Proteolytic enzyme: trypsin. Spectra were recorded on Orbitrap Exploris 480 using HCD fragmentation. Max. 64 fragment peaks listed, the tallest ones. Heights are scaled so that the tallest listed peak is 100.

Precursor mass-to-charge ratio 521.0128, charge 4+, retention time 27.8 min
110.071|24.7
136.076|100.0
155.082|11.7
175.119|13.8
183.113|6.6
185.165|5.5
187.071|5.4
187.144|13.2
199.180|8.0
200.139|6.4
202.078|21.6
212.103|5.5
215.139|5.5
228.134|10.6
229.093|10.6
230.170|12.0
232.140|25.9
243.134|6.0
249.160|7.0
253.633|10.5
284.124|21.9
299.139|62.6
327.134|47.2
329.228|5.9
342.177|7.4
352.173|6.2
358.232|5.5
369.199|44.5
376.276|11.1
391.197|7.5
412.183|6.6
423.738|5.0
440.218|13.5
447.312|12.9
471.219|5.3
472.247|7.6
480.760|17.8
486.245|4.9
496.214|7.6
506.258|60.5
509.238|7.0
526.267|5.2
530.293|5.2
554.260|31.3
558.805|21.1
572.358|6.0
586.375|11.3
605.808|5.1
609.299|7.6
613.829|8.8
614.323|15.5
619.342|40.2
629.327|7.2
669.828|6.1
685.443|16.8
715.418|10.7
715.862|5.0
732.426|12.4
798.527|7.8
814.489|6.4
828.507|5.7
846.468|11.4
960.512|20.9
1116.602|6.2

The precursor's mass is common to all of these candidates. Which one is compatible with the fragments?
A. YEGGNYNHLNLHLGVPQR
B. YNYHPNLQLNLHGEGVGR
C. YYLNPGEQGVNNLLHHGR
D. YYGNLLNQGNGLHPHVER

Best fit: C

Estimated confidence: 99%
Fragment ions: H immonium = 110.071; Y immonium = 136.076; internal PG = 155.082; y1+ = 175.119; internal GE = 187.071; internal LN-CO = 200.139; internal NP = 212.103; internal LN = 228.134; internal NN = 229.093; y2+ = 232.140; y4++ = 253.633; internal PGE = 284.124; a2+ = 299.139; b2+ = 327.134; internal NNL = 342.177; y3-NH3+ = 352.173; y3+ = 369.199; internal YLN = 391.197; internal PGEQ = 412.183; y7++ = 423.738; b3+ = 440.218; y8-NH3++ = 472.247; y8++ = 480.760; y4+ = 506.258; a4+ = 526.267; y9++ = 530.293; b4+ = 554.260; y10++ = 558.805; y11-NH3++ = 614.323; y5+ = 619.342; y13++ = 715.862; y6+ = 732.426; y7+ = 846.468; y8+ = 960.512; y10+ = 1116.602